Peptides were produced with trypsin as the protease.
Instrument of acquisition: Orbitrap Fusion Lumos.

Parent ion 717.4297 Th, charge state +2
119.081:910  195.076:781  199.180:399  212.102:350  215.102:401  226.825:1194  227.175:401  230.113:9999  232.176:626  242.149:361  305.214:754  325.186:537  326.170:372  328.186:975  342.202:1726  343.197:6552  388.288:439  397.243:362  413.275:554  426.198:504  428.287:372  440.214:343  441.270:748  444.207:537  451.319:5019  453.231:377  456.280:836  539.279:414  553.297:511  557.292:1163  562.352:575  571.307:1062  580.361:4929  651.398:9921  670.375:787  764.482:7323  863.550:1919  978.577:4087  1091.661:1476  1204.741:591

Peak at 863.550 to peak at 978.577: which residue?
The gap comes to 115.027. The residue that fits is aspartate (D), residue mass 115.027.

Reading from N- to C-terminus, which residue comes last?
Lysine, K.

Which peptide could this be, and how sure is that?
- TQLIDVIAEK(tmtpro) (0.99)

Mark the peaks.
y1 (451.319), y2 (580.361), y3 (651.398), y4 (764.482), y5 (863.550), y6 (978.577), y7 (1091.661), y8 (1204.741), b2 (230.113), b3 (343.197), b4 (456.280), b5 (571.307), b6 (670.375), y2-H2O (562.352), b2-H2O (212.102), b3-H2O (325.186), b3-NH3 (326.170), b5-H2O (553.297), a4 (428.287), LI-CO internal (199.180), DV internal (215.102), LI internal (227.175), QL internal (242.149), IDV internal (328.186), LID internal (342.202), LIDV internal (441.270), tag ion (305.214)

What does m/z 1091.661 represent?
The ion observed at m/z 1091.661 is y7. It represents the last 7 residues (IDVIAEK), charge 1+.

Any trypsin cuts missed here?
Zero.

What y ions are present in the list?
y1, y2, y3, y4, y5, y6, y7 and y8.

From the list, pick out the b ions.
b2, b3, b4, b5 and b6.